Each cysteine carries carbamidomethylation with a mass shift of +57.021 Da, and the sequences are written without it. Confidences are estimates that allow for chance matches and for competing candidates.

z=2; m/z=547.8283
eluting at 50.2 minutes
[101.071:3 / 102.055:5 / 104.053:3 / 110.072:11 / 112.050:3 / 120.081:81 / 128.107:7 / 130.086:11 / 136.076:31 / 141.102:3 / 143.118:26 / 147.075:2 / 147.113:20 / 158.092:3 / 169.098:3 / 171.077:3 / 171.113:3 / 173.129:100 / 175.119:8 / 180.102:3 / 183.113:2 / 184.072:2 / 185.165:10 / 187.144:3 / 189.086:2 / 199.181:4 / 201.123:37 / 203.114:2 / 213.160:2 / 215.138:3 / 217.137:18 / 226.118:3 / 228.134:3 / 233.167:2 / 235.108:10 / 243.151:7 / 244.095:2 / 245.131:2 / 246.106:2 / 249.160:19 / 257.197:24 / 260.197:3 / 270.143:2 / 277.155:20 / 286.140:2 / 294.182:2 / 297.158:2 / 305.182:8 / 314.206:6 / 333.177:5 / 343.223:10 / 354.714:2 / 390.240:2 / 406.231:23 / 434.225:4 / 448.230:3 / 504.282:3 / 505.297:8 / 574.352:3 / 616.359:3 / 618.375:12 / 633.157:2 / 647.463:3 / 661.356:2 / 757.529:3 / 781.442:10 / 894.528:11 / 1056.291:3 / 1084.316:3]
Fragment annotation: [(147.113, "y1"), (305.182, "y3"), (406.231, "y4"), (505.297, "y5"), (618.375, "y6"), (781.442, "y7"), (894.528, "y8"), (201.123, "b2"), (314.206, "b3"), (130.086, "y1-NH3"), (183.113, "b2-H2O"), (173.129, "a2"), (171.077, "internal-TS-H2O"), (185.165, "internal-LV-CO"), (189.086, "internal-TS"), (213.160, "internal-LV"), (249.160, "internal-LY-CO"), (277.155, "internal-LY"), (390.240, "internal-ILY"), (136.076, "Imm-Y")]
Rank 1: SILYLVTSAK [near certain]
Chemical formula: C51H87N11O15; Monoisotopic mass: 1093.6383 Da; Precursor mass error: +3.4 ppm; Matched intensity: 52%; Bonds covered: 7 of 9; Protein match: Sigma factor regulatory protein (TPE_1494, S6A8K5); Position in protein: 390-399; Measured neutral mass: 1093.642 Da

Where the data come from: Peptides were produced with trypsin as the protease. Note that the instrument was Q Exactive.